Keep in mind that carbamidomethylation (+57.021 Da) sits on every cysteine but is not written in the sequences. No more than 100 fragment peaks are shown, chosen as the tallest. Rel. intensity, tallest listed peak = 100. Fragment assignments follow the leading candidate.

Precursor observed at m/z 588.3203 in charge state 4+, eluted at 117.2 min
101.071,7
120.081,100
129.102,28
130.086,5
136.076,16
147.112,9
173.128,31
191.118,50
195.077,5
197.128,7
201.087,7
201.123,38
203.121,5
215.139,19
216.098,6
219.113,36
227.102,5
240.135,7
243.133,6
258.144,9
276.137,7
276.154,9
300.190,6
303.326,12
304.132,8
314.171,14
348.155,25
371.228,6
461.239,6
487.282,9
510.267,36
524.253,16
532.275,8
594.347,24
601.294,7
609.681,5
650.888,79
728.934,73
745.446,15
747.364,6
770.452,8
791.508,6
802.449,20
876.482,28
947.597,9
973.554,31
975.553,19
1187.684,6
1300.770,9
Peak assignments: no assignments
Proposed peptide: none found
Measured neutral mass: 2349.252 Da

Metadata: Sample organism: Nautilia sp. PV-1. Sample conditions: strain: PV-1; material: cells; genome: NZ_CP026530. Digestion enzyme: trypsin. Measurements were performed with Q Exactive HF as the instrument.